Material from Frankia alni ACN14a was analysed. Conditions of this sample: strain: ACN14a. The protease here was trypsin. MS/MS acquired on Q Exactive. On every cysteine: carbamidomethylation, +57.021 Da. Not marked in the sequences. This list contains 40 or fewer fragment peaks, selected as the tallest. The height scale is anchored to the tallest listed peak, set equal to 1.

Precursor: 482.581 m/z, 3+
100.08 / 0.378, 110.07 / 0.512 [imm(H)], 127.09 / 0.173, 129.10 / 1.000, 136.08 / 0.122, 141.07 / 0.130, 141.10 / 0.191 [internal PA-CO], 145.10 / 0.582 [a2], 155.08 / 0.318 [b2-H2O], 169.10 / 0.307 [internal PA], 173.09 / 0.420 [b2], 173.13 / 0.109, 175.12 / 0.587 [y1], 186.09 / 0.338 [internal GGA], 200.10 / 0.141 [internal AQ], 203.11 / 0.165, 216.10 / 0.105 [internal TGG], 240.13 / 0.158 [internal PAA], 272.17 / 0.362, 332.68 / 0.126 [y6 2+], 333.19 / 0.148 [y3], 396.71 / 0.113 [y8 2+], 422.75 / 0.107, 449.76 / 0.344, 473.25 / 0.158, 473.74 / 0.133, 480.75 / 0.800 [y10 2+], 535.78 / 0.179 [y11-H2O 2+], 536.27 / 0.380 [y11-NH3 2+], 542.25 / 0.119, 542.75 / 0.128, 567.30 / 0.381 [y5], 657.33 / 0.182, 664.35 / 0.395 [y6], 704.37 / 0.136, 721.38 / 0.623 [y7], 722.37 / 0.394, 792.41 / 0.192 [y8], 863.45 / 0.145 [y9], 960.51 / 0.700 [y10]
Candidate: ATGGAQPAAGPPHTGR 99%
Modifications: none
Molecular formula: C60H96N22O20
Cleavages seen: 9 of 15
Protein's organism: Frankia alni
Neutral mass: 1444.721 Da